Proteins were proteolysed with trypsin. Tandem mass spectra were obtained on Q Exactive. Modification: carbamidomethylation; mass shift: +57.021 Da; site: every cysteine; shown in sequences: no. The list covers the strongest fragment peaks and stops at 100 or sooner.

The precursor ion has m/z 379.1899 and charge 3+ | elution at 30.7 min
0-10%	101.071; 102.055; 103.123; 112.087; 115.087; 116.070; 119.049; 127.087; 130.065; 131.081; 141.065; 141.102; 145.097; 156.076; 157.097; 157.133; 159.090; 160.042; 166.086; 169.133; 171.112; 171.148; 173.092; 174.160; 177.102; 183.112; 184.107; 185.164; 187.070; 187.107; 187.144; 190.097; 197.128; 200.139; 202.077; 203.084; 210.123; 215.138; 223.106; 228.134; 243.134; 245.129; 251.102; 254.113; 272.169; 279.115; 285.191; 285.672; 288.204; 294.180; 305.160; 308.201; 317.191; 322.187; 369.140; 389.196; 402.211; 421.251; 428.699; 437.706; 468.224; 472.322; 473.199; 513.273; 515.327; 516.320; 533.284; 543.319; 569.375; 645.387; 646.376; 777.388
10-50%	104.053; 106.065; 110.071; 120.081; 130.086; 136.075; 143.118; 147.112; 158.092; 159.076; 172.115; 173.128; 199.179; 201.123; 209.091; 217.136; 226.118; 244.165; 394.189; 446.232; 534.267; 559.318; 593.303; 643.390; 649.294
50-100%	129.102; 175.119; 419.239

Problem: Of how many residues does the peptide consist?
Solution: 9 amino acid residues.

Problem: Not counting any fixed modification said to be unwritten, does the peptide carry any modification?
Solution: No, there is none to report.

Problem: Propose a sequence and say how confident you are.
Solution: MINKDDPFR
Assignment confidence: 99%

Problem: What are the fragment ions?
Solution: 104.053 = immonium M, 112.087 = immonium R-NH3, 120.081 = immonium F, 158.092 = y1-NH3, 175.119 = y1, 210.123 = y3^2, 217.136 = a2, 245.129 = b2, 305.160 = y2-NH3, 322.187 = y2, 389.196 = y6^2, 402.211 = y3-NH3, 419.239 = y3, 437.706 = y7-NH3^2, 473.199 = int. NKDD, 534.267 = y4, 649.294 = y5, 777.388 = y6

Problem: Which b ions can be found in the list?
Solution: b2.

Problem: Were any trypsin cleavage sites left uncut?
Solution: 1, after K4.

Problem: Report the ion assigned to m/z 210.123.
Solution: What appears at m/z 210.123 is y3^2, namely the last 3 residues (PFR), charge 2+.

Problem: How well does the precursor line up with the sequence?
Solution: Calc. m/z 379.1903, error -1.2 ppm.